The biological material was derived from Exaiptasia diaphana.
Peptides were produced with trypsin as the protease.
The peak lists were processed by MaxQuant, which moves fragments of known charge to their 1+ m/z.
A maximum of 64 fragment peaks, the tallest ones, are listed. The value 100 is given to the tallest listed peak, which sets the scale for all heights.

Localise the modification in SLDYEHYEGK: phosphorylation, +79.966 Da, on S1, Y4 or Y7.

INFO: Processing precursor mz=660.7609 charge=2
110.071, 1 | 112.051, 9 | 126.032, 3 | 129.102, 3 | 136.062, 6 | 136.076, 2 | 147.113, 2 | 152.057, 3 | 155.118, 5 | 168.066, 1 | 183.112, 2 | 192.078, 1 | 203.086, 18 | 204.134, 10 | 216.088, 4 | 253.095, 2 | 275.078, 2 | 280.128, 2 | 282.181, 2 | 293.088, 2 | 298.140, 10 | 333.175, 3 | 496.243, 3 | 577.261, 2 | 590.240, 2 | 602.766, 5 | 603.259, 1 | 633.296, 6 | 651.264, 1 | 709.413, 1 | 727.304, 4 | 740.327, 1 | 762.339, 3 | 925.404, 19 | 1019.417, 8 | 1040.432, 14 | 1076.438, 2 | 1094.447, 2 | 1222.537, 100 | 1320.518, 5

S1 accounts for y9^2 at 577.261, y7 at 925.404 and y8 at 1040.432, which Y4 cannot do. It is S1, and not Y7, that fits y5 at 633.296, y7 at 925.404 and y8 at 1040.432. The residue carrying it is S1: S(ph)LDYEHYEGK.

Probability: 0.99
Fragment assignments:
147.113 y1
204.134 y2
333.175 y3
496.243 y4
633.296 y5
762.339 y6
925.404 y7
1040.432 y8
577.261 y9^2
129.102 y1-H2O
183.112 b2-H3PO4
298.140 b3-H3PO4
590.240 b5-H3PO4
727.304 b6-H3PO4
1019.417 b8-H3PO4
1076.438 b9-H3PO4
253.095 a2
1320.518 parent
110.071 imm H
136.076 imm Y